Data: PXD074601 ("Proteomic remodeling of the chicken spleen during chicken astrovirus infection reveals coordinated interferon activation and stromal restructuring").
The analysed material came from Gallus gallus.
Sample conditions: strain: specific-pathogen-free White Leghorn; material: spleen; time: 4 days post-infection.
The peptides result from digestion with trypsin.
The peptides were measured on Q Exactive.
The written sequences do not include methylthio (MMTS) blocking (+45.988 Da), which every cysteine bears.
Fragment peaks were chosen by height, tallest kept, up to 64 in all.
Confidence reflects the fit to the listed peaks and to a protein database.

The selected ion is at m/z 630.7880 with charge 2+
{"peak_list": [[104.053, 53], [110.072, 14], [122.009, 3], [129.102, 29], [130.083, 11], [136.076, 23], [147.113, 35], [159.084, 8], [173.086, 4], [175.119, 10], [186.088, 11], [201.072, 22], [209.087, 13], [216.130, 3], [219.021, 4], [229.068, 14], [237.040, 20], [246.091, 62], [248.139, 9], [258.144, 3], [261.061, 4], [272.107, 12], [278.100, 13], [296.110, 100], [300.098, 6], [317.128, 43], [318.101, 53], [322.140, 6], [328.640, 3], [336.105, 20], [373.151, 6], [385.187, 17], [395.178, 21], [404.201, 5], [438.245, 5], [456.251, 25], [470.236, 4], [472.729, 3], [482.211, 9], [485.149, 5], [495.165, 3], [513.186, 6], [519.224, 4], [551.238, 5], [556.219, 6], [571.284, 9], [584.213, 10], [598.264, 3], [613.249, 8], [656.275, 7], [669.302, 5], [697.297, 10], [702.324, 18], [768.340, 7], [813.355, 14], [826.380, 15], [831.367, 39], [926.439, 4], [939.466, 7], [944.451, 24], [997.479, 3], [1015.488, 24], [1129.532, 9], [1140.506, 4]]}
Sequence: MNALEMDHATK, confident, 99%
Mods: none | Mass error: -1.9 ppm | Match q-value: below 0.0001 | Protein match: Heme oxygenase 1 (HMOX1, P14791) | Residues: 189-199 | Stretches of unproven order: D7-T10
Marked peaks: 246.091 (b2) | 104.053 (imm M) | 317.128 (b3) | 831.367 (y7) | 147.113 (y1) | 129.102 (y1-H2O) | 944.451 (y8) | 1015.488 (y9) | 702.324 (y6) | 110.072 (imm H) | 813.355 (y7-H2O) | 186.088 (int NA) | 571.284 (y5) | 1129.532 (y10) | 300.098 (b3-NH3) | 438.245 (y4-H2O) | 926.439 (y8-H2O) | 997.479 (y9-H2O) | 472.729 (y8++)